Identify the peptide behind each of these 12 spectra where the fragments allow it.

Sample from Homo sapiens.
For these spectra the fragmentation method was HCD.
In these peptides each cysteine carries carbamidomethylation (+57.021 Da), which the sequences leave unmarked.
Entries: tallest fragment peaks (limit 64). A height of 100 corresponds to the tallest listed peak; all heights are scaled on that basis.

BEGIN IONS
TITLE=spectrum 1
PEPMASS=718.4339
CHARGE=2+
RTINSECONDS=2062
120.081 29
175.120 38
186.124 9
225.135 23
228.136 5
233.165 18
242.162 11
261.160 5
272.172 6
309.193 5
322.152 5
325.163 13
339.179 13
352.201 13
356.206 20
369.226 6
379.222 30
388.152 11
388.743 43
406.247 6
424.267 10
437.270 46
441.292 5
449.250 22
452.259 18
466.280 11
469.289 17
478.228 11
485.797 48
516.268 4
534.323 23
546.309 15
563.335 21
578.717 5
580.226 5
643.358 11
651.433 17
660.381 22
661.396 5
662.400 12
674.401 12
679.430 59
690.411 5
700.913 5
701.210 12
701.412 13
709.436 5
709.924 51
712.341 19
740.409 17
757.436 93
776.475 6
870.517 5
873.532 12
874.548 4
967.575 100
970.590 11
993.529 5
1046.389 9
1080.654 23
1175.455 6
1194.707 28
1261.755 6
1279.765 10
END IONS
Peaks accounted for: 175.120 -> y1, 272.172 -> y2, 369.226 -> y3, 466.280 -> y4, 563.335 -> y5, 660.381 -> y6, 757.436 -> y7, 379.222 -> y7++, 967.575 -> y9, 1080.654 -> y10, 679.430 -> b6, 873.532 -> b8, 970.590 -> b9, 1261.755 -> b12, 352.201 -> y3-NH3, 449.250 -> y4-NH3, 546.309 -> y5-NH3, 643.358 -> y6-NH3, 740.409 -> y7-NH3, 709.436 -> precursor-H2O++, 709.924 -> precursor-NH3++
Top candidate: [Acetyl]-SLLLLPPPPPPPR (low); alternatively [Acetyl]-SLLLPLPPPPPPR (very low)
Two adjacent residues could be the other way round.

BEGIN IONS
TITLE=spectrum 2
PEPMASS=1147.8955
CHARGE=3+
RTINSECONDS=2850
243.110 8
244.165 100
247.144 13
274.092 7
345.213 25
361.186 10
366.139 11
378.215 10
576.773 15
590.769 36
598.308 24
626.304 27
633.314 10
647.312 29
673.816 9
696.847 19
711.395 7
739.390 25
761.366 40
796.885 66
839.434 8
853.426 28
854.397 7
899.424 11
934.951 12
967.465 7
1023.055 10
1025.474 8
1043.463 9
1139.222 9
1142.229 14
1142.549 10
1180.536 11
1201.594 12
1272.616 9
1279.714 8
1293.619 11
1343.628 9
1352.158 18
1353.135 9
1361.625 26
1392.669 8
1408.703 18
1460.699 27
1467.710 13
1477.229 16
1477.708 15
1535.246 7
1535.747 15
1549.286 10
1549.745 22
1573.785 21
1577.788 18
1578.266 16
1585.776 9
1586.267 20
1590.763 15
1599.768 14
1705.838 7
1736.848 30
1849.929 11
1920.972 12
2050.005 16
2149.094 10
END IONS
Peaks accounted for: 244.165 -> y2, 345.213 -> y3, 1201.594 -> y10, 1361.625 -> y11, 1460.699 -> y12, 1573.785 -> y13, 1736.848 -> y14, 1849.929 -> y15, 1920.972 -> y16, 2050.005 -> y17, 2149.094 -> y18, 1352.158 -> y23++, 1408.703 -> y24++, 1477.229 -> y25++, 247.144 -> b2, 361.186 -> b3, 626.304 -> b5, 739.390 -> b6, 899.424 -> b7, 1043.463 -> b9, 1180.536 -> b10, 590.769 -> b10++, 1293.619 -> b11, 647.312 -> b11++, 696.847 -> b12++, 761.366 -> b13++, 796.885 -> b14++, 1705.838 -> b15, 853.426 -> b15++, 934.951 -> b16++, 1467.710 -> b25++, 1599.768 -> b27++, 1343.628 -> y11-H2O, 1590.763 -> b27-H2O++, 598.308 -> a5, 711.395 -> a6, 1142.229 -> precursor-NH3+++, 243.110 -> int. NQ
Top candidate: FVNQHLCGSHLVEALYLVCGERGFFYTPK (high)
Monoisotopic mass: 3440.6798 Da

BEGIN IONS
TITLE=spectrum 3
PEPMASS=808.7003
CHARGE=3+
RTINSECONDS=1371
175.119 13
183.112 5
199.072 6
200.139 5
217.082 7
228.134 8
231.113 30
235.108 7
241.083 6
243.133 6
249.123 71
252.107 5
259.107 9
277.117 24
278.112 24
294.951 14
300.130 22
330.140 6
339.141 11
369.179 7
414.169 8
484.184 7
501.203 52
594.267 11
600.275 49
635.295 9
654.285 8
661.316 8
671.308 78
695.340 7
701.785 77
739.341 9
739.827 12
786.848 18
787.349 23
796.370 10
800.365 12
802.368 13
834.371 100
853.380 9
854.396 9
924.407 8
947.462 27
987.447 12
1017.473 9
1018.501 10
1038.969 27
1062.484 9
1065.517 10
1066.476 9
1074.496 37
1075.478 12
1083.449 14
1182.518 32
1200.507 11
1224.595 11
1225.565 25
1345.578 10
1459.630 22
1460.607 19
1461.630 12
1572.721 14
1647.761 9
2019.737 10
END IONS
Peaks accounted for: 300.130 -> y3, 414.169 -> y4, 501.203 -> y5, 600.275 -> y6, 671.308 -> y7, 834.371 -> y8, 947.462 -> y9, 1038.969 -> y19++, 1074.496 -> y20++, 277.117 -> b2, 484.184 -> y5-NH3, 654.285 -> y7-NH3, 259.107 -> b2-H2O, 330.140 -> b3-H2O, 1083.449 -> b10-H2O, 1182.518 -> b11-H2O, 1345.578 -> b12-H2O, 1459.630 -> b13-H2O, 1460.607 -> b13-NH3, 786.848 -> b14-H2O++, 787.349 -> b14-NH3++, 249.123 -> a2, 199.072 -> int. SE-H2O, 200.139 -> int. NL-CO, 217.082 -> int. SE, 228.134 -> int. NL, 235.108 -> int. YA, 252.107 -> int. NH, 278.112 -> int. YN, 339.141 -> int. SNH
Top candidate: EFASENTNHAVYNLYAVSNHSG (fairly high)
Monoisotopic mass: 2423.0778 Da | Organism: Homo sapiens

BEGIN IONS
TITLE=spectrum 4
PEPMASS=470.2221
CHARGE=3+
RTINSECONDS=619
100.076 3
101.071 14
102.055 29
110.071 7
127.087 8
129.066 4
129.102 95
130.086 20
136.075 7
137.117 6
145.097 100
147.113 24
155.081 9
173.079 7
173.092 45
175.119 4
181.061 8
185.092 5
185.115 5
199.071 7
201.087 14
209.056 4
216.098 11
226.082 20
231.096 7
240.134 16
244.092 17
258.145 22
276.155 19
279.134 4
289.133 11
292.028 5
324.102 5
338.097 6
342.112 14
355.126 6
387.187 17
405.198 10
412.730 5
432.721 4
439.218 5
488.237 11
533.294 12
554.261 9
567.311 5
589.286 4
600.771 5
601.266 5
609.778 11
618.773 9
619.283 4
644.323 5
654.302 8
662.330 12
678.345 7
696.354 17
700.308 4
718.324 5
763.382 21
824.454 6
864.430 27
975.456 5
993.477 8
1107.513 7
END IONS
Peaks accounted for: 147.113 -> y1, 276.155 -> y2, 405.198 -> y3, 533.294 -> y4, 662.330 -> y5, 763.382 -> y6, 864.430 -> y7, 432.721 -> y7++, 993.477 -> y8, 1107.513 -> y9, 554.261 -> y9++, 654.302 -> y11++, 173.092 -> b2, 129.102 -> y1-H2O, 130.086 -> y1-NH3, 258.145 -> y2-H2O, 387.187 -> y3-H2O, 644.323 -> y5-H2O, 975.456 -> y8-H2O, 488.237 -> y8-H2O++, 609.778 -> y10-H2O++, 155.081 -> b2-H2O, 145.097 -> a2, 201.087 -> int. AE, 216.098 -> int. EN-CO, 226.082 -> int. EN-H2O, 231.096 -> int. ET, 244.092 -> int. EN, 102.055 -> immonium E
Top candidate: TAENETTEKEEK (high)
Monoisotopic mass: 1407.6365 Da | Organism: Homo sapiens

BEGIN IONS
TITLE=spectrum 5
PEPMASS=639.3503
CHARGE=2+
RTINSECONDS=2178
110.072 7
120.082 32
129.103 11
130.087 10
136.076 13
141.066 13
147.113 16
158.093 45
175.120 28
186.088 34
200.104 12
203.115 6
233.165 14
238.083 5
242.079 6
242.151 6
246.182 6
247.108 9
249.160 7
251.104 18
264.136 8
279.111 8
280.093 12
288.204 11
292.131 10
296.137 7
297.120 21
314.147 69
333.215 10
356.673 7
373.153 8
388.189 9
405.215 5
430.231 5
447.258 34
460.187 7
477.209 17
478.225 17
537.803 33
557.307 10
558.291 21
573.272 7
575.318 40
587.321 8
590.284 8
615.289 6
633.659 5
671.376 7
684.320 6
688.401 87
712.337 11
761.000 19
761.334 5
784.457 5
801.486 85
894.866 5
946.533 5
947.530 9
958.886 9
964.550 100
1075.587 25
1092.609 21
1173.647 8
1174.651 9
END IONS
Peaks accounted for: 147.113 -> y1, 246.182 -> y2, 333.215 -> y3, 447.258 -> y4, 575.318 -> y5, 688.401 -> y6, 801.486 -> y7, 964.550 -> y8, 1092.609 -> y9, 186.088 -> b2, 314.147 -> b3, 477.209 -> b4, 129.103 -> y1-H2O, 130.087 -> y1-NH3, 430.231 -> y4-NH3, 557.307 -> y5-H2O, 558.291 -> y5-NH3, 671.376 -> y6-NH3, 784.457 -> y7-NH3, 946.533 -> y8-H2O, 947.530 -> y8-NH3, 1075.587 -> y9-NH3, 537.803 -> y9-H2O++, 296.137 -> b3-H2O, 297.120 -> b3-NH3, 460.187 -> b4-NH3, 573.272 -> b5-NH3, 158.093 -> a2, 200.104 -> int. AQ, 242.151 -> int. LQ, 264.136 -> int. QY-CO, 292.131 -> int. QY, 405.215 -> int. QYL, 136.076 -> immonium Y
Top candidate: NAQYLLQNSVK (high)
Monoisotopic mass: 1276.6776 Da | Organism: Homo sapiens

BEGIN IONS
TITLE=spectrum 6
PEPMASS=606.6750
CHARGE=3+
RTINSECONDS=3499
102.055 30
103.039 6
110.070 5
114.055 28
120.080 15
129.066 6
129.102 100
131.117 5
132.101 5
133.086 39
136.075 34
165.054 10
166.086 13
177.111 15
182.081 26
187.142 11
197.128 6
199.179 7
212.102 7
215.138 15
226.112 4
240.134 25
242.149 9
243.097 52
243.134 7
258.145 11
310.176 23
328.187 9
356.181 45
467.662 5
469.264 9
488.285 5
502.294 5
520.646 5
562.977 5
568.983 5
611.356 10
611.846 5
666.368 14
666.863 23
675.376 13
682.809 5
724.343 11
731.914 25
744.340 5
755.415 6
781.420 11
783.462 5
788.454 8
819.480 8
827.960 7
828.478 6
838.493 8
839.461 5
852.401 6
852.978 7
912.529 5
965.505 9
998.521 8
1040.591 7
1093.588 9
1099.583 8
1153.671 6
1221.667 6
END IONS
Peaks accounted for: 182.081 -> y1, 310.176 -> y2, 724.343 -> y6, 852.401 -> y7, 965.505 -> y8, 1093.588 -> y9, 1221.667 -> y10, 675.376 -> y11++, 731.914 -> y12++, 788.454 -> y13++, 852.978 -> y14++, 568.983 -> y14+++, 114.055 -> b1, 243.097 -> b2, 356.181 -> b3, 469.264 -> b4, 666.368 -> y11-H2O++, 666.863 -> y11-NH3++, 328.187 -> a3, 215.138 -> int. EL-CO, 240.134 -> int. EK-H2O, 242.149 -> int. IQ, 243.134 -> int. EL, 258.145 -> int. EK, 102.055 -> immonium E, 136.075 -> immonium Y
Top candidate: [Acetyl]-AELIQKKLQGEVEKY (fairly high)
Monoisotopic mass: 1816.9935 Da | Organism: Homo sapiens

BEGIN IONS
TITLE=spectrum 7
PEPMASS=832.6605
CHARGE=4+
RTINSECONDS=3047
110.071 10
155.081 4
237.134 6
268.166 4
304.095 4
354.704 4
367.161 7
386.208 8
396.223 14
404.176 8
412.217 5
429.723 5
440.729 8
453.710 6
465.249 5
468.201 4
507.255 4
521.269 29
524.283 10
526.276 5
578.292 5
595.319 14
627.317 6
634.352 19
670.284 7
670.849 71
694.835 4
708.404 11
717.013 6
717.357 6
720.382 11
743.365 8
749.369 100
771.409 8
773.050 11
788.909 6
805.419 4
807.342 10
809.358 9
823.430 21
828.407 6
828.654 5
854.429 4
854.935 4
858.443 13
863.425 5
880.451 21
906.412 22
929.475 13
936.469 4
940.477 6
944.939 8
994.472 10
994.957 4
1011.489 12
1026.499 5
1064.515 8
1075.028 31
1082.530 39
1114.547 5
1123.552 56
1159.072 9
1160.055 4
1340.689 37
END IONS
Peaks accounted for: 521.269 -> y5, 634.352 -> y6, 771.409 -> y7, 386.208 -> y7++, 858.443 -> y8, 429.723 -> y8++, 929.475 -> y9, 1340.689 -> y14, 670.849 -> y14++, 720.382 -> y15++, 788.909 -> y16++, 526.276 -> y16+++, 854.429 -> y17++, 940.477 -> y19++, 627.317 -> y19+++, 1026.499 -> y21++, 1075.028 -> y22++, 717.013 -> y22+++, 1123.552 -> y23++, 749.369 -> y23+++, 1159.072 -> y24++, 773.050 -> y24+++, 155.081 -> b2, 268.166 -> b3, 396.223 -> b4, 524.283 -> b5, 595.319 -> b6, 708.404 -> b7, 823.430 -> b8, 880.451 -> b9, 1011.489 -> b10, 1082.530 -> b11, 944.939 -> b19++, 994.472 -> b20++, 1114.547 -> y23-H2O++, 507.255 -> b5-NH3, 578.292 -> b6-NH3, 805.419 -> b8-H2O, 863.425 -> b9-NH3, 1064.515 -> b11-H2O, 828.407 -> precursor-NH3++++, 237.134 -> int. HV, 304.095 -> int. N[Deamidated]GM, 367.161 -> int. PPGD, 412.217 -> int. PAGSV, 110.071 -> immonium H, 828.654 -> precursor-NH3++++ M+1, 854.935 -> y17++ M+1
Top candidate: PGLQQALN[Deamidated]GMAPPGDTAMHVPAGSVASHLGTTSR (high)
Monoisotopic mass: 3326.6136 Da | Organism: Homo sapiens

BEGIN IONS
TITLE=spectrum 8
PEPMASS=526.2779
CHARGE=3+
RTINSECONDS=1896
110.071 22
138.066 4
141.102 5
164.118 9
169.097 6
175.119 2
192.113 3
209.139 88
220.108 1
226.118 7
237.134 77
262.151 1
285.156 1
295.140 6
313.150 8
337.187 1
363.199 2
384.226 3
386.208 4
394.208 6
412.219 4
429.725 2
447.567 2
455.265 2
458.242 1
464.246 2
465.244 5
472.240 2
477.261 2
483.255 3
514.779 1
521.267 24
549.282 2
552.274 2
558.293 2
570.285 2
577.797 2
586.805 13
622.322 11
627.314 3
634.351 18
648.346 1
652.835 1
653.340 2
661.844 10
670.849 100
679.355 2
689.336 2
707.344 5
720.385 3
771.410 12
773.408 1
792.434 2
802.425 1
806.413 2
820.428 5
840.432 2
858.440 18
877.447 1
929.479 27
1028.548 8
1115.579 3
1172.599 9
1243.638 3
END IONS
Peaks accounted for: 175.119 -> y1, 262.151 -> y2, 363.199 -> y3, 464.246 -> y4, 521.267 -> y5, 634.351 -> y6, 771.410 -> y7, 386.208 -> y7++, 858.440 -> y8, 429.725 -> y8++, 929.479 -> y9, 465.244 -> y9++, 1028.548 -> y10, 514.779 -> y10++, 1115.579 -> y11, 558.293 -> y11++, 1172.599 -> y12, 586.805 -> y12++, 1243.638 -> y13, 622.322 -> y13++, 670.849 -> y14++, 447.567 -> y14+++, 720.385 -> y15++, 237.134 -> b2, 549.282 -> b6, 648.346 -> b7, 806.413 -> b9, 472.240 -> b10++, 840.432 -> y8-H2O, 577.797 -> y12-H2O++, 661.844 -> y14-H2O++, 209.139 -> a2, 141.102 -> int. PA-CO, 169.097 -> int. PA, 226.118 -> int. PAG, 313.150 -> int. PAGS, 412.219 -> int. PAGSV, 483.255 -> int. PAGSVA, 110.071 -> immonium H
Top candidate: HVPAGSVASHLGTTSR (high)
Monoisotopic mass: 1575.8118 Da | Organism: Homo sapiens

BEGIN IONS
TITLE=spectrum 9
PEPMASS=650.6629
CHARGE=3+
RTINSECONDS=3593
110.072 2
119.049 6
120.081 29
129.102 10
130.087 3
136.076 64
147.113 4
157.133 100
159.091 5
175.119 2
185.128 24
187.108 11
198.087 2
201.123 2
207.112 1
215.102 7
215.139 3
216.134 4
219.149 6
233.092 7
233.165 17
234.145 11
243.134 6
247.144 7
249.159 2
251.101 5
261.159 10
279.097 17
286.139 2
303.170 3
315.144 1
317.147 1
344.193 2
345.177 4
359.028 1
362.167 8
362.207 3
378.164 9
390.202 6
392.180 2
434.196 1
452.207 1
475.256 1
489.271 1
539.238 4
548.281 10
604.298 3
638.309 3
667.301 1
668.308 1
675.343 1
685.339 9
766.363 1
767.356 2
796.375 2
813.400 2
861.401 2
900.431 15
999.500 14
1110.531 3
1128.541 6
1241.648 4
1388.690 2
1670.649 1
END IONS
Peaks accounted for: 147.113 -> y1, 234.145 -> y2, 362.207 -> y3, 548.281 -> y4, 685.339 -> y5, 813.400 -> y6, 900.431 -> y7, 999.500 -> y8, 1128.541 -> y9, 1388.690 -> y11, 185.128 -> b2, 129.102 -> y1-H2O, 130.087 -> y1-NH3, 216.134 -> y2-H2O, 344.193 -> y3-H2O, 345.177 -> y3-NH3, 668.308 -> y5-NH3, 796.375 -> y6-NH3, 1110.531 -> y9-H2O, 157.133 -> a2, 187.108 -> int. VS, 215.102 -> int. DV, 215.139 -> int. LE-CO, 219.149 -> int. VF-CO, 233.165 -> int. FL-CO, 243.134 -> int. LE, 247.144 -> int. VF, 251.101 -> int. YD-CO, 261.159 -> int. FL, 279.097 -> int. YD, 315.144 -> int. WQ, 378.164 -> int. YDV, 390.202 -> int. FLE, 392.180 -> int. LYD, 452.207 -> int. QHW, 475.256 -> int. DVFL, 489.271 -> int. VFLE, 539.238 -> int. SQHW, 110.072 -> immonium H, 120.081 -> immonium F, 136.076 -> immonium Y, 159.091 -> immonium W
Top candidate: ALYDVFLEVSQHWQSK (high)
Monoisotopic mass: 1948.9683 Da | Organism: Homo sapiens

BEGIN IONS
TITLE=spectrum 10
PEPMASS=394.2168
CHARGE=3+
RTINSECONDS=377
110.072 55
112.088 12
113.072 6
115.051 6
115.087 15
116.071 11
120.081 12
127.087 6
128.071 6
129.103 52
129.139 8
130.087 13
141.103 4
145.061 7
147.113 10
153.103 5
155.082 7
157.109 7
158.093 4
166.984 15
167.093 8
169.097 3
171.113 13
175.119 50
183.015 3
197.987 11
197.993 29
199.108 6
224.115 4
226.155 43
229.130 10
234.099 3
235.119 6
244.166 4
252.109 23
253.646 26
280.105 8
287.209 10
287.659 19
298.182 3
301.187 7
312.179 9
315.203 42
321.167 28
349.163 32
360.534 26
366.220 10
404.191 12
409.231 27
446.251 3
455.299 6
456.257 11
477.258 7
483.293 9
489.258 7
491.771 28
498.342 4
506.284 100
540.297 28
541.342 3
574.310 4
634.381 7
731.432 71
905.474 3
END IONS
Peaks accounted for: 175.119 -> y1, 312.179 -> y2, 409.231 -> y3, 506.284 -> y4, 253.646 -> y4++, 634.381 -> y5, 731.432 -> y6, 366.220 -> y6++, 491.771 -> y9++, 540.297 -> y10++, 360.534 -> y10+++, 199.108 -> b2, 157.109 -> y1-H2O, 158.093 -> y1-NH3, 489.258 -> y4-NH3, 171.113 -> a2, 115.051 -> int. GG, 127.087 -> int. PG-CO, 155.082 -> int. PG, 226.155 -> int. PK, 235.119 -> int. HP, 252.109 -> int. GGH, 349.163 -> int. PGGH, 574.310 -> int. PGGHPK, 110.072 -> immonium H, 112.088 -> immonium R-NH3
Top candidate: TPGGHPKPPHR (high)
Monoisotopic mass: 1179.6261 Da | Organism: Homo sapiens

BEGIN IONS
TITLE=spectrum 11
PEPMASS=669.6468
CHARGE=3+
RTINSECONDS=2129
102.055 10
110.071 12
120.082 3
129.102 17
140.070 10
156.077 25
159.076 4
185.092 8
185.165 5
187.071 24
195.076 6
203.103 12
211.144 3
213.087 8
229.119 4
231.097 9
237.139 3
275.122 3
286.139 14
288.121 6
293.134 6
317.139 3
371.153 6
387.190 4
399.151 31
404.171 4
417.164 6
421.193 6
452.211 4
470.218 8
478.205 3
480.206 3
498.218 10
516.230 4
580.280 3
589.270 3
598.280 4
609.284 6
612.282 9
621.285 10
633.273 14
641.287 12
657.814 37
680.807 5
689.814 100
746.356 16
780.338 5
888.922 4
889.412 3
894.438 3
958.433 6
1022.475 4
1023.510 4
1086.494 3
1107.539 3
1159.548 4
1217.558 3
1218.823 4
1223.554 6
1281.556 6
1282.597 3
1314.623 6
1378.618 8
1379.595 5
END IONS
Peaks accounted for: 156.077 -> y1, 293.134 -> y2, 421.193 -> y3, 633.273 -> y5, 317.139 -> y5++, 780.338 -> y6, 1281.556 -> y10, 641.287 -> y10++, 1378.618 -> y11, 689.814 -> y11++, 746.356 -> y12++, 888.922 -> y15++, 231.097 -> b2, 288.121 -> b3, 417.164 -> b4, 516.230 -> b5, 275.122 -> y2-H2O, 404.171 -> y3-NH3, 609.284 -> y10-CH4SO++, 1314.623 -> y11-CH4SO, 657.814 -> y11-CH4SO++, 680.807 -> y11-H2O++, 213.087 -> b2-H2O, 399.151 -> b4-H2O, 498.218 -> b5-H2O, 102.055 -> a1, 203.103 -> a2, 159.076 -> int. TG, 187.071 -> int. GE, 211.144 -> int. IP, 229.119 -> int. EV, 286.139 -> int. GEV, 387.190 -> int. TGEV, 478.205 -> int. PDQH, 110.071 -> immonium H, 120.082 -> immonium F
Top candidate: ETGEVIPPM[Oxidation]KEFPDQHH (high)
Monoisotopic mass: 2005.9204 Da | Organism: Homo sapiens

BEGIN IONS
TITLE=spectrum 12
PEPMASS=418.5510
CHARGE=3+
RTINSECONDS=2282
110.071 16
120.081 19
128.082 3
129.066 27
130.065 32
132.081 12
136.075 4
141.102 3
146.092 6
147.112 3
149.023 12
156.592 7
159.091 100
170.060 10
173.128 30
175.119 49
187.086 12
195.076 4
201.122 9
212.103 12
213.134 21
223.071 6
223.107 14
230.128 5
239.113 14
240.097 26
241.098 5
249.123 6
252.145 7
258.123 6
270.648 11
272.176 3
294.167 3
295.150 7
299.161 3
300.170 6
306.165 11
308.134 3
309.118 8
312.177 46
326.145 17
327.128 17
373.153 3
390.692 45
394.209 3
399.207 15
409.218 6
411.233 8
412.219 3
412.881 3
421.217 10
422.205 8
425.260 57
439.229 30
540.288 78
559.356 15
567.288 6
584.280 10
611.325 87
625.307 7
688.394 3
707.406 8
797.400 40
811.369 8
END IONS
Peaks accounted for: 175.119 -> y1, 312.177 -> y2, 156.592 -> y2++, 425.260 -> y3, 213.134 -> y3++, 540.288 -> y4, 270.648 -> y4++, 611.325 -> y5, 306.165 -> y5++, 797.400 -> y6, 399.207 -> y6++, 294.167 -> y2-H2O, 295.150 -> y2-NH3, 390.692 -> y6-NH3++, 239.113 -> b2-H2O, 240.097 -> b2-NH3, 326.145 -> b3-H2O, 327.128 -> b3-NH3, 439.229 -> b4-H2O, 625.307 -> b5-H2O, 811.369 -> b7-H2O, 173.128 -> int. SL-CO, 201.122 -> int. SL, 230.128 -> int. WA-CO, 258.123 -> int. WA, 272.176 -> int. LW-CO, 300.170 -> int. LW, 110.071 -> immonium H, 159.091 -> immonium W
Top candidate: QQSLWADIHR (high)
Monoisotopic mass: 1252.6313 Da